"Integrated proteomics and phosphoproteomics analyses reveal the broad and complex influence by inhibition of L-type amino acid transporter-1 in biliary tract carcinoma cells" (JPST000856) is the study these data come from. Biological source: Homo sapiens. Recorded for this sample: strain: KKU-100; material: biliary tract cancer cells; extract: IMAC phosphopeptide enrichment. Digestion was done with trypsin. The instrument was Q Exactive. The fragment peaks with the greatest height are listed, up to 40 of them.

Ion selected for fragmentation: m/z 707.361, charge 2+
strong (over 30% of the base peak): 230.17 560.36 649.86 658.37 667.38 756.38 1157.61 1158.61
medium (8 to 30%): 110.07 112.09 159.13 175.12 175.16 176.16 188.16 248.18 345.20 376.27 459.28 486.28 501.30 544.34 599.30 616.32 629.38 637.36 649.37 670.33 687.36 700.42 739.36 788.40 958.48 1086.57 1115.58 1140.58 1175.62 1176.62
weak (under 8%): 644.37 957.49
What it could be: {"[+229.1629]-DRDAS[+79.9663]PSK[+229.1629]": "near certain"}
Cleavages seen: 6 of 7; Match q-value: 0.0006; From protein: Probable ATP-dependent RNA helicase DDX23 (DDX23, Q9BUQ8); Taxon: Homo sapiens; Measured neutral mass: 1412.707 Da; Residues whose order the peaks leave open: P6-S7
Fragment assignments: y1 = 376.27 | y3 = 560.36 | b1 = 345.20 | b2 = 501.30 | b3 = 616.32 | b4 = 687.36 | y4-H3PO4 = 629.38 | y5-H3PO4 = 700.42 | y7-H3PO4++ = 486.28 | b3-NH3 = 599.30 | b4-NH3 = 670.33 | b5-H3PO4 = 756.38 | p-H3PO4++ = 658.37 | immonium R-NH3 = 112.09 | whole tag = 230.17